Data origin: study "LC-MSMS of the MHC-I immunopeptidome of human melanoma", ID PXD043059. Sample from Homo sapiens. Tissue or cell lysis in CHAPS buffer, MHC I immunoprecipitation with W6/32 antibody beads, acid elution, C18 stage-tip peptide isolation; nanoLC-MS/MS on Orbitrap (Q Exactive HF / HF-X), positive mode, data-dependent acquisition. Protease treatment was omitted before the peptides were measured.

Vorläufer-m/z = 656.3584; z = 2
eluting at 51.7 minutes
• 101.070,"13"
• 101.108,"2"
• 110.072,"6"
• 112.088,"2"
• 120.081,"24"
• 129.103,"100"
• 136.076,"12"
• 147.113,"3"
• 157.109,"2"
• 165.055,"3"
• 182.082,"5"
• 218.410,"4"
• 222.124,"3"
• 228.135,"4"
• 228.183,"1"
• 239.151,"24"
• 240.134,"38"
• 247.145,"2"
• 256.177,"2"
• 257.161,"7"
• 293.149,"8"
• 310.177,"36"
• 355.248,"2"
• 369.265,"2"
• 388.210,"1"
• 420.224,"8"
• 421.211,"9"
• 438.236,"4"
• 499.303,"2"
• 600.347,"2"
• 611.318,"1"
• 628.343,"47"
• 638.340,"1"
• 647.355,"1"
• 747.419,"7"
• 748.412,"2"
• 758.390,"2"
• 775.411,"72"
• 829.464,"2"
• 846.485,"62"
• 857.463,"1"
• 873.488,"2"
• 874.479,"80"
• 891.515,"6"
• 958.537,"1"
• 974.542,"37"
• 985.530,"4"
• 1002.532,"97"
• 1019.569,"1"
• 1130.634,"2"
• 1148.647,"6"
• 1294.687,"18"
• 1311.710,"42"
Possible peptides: {"RVVGSEFVQKY": "99%"}
Calculated mass: 1310.6983 Da | Matched intensity: 75% | Bond coverage: 8 of 10 | Protein's organism: Homo sapiens | Order not shown by the fragments: R1-V2, G4-S5
Explained peaks: 1002.532 -> b9; 874.479 -> b8; 775.411 -> b7; 846.485 -> a8; 628.343 -> b6; 1311.710 -> prec; 974.542 -> a9; 310.177 -> y2; 120.081 -> imm F; 239.151 -> b2-NH3; 101.070 -> imm Q; 136.076 -> imm Y; 421.211 -> y3-NH3; 420.224 -> y3-H2O; 293.149 -> y2-NH3; 747.419 -> a7; 257.161 -> internal-QK; 182.082 -> y1; 228.135 -> internal-VQ; 438.236 -> y3; 600.347 -> a6; 355.248 -> b3; 499.303 -> b5; 1130.634 -> b10; 101.108 -> imm K; 758.390 -> b7-NH3; 112.088 -> imm R-NH3; 247.145 -> internal-FV; 256.177 -> b2; 647.355 -> prec-H2O++; 388.210 -> b7++; 228.183 -> a2; 611.318 -> b6-NH3